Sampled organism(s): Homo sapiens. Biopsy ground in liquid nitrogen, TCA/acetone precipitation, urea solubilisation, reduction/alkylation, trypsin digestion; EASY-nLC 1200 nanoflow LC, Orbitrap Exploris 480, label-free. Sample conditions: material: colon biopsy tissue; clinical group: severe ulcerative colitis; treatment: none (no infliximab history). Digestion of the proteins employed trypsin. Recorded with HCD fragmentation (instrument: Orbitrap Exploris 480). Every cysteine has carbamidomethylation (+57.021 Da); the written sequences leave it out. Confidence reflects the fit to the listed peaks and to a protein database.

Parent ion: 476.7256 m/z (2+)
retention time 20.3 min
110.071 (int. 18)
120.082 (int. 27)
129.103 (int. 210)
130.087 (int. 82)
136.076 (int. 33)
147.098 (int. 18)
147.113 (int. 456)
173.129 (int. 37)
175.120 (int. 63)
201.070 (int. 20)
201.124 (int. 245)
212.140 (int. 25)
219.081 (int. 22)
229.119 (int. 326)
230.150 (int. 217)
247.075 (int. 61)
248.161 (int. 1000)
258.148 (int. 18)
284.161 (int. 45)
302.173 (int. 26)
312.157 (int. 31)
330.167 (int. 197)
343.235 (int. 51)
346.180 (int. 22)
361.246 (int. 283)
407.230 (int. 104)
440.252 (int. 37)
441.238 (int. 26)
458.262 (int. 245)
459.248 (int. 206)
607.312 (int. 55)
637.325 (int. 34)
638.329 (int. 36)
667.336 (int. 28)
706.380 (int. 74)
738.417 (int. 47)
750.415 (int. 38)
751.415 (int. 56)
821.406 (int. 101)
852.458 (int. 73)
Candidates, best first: {"MDVAEPYK": "firm"}
Modifications: none | Molecular formula: C42H65N9O14S | Calculated mass: 951.4372 Da | Precursor error: -0.5 ppm | Intensity explained: 26% | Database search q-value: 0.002 | Protein: Interferon regulatory factor 9 (IRF9, Q00978) | Location: 103-110 | Precursor neutral mass: 951.437 Da | Residues whose order the peaks leave open: A4-E5, P6-Y7
Peak assignments:
- y_1-H2O, 129.103
- y_1-NH3, 130.087
- imm(Y), 136.076
- y_1, 147.113
- a_2, 219.081
- b_2, 247.075
- y_3, 407.230
- y_5, 607.312
- y_6, 706.380
- y_7, 821.406